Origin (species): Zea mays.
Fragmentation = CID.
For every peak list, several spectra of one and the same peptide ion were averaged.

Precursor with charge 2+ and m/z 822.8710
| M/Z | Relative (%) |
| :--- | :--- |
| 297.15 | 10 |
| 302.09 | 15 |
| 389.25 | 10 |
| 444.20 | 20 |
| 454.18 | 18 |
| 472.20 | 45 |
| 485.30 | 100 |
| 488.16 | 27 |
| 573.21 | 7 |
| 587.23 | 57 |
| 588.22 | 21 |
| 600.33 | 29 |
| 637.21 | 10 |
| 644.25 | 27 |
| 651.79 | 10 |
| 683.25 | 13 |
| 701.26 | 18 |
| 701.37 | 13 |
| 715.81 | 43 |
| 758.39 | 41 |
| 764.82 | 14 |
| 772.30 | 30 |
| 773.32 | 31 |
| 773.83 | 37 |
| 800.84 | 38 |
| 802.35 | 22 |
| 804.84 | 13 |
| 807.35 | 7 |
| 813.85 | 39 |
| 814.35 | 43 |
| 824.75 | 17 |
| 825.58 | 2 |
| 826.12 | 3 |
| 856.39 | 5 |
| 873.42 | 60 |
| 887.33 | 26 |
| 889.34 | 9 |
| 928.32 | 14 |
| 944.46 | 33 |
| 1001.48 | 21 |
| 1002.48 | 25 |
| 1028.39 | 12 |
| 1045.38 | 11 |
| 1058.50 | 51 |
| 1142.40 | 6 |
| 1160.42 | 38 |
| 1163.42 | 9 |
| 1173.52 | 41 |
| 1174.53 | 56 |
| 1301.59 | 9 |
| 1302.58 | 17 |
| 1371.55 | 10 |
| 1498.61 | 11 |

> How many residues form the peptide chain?
17 amino acid residues.

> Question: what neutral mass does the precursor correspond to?
1643.727 Da; that is (m/z − 1.00728) times 2.

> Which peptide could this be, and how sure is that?
VDEGADGGADGTDPLQK
How sure: 99%

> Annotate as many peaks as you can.
485.30: y4
873.42: y8
587.23: b6
1174.53: y12 isotope
1058.50: y11
472.20: b5
715.81: y15^2+
814.35: prec-17^2+
758.39: y7
1173.52: y12
813.85: prec-18^2+
1160.42: b13
773.83: y16^2+ isotope
944.46: y9
773.32: y16^2+
772.30: b9
600.33: y5
644.25: b7
887.33: b10
1002.48: y10 isotope
588.22: b6 isotope
1001.48: y10
444.20: a5
701.26: b8
454.18: b5-18
302.09: int. DEG
764.82: y16-17^2+
683.25: b8-18
701.37: y6
1045.38: b12
1498.61: b16
1301.59: y14
1142.40: b13-18
856.39: y8-17

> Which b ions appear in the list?
b5, b6, b7, b8, b9, b10, b12, b13 and b16.

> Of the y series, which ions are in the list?
y4, y5, y6, y7, y8, y9, y10, y11, y12, y14, y15 and y16.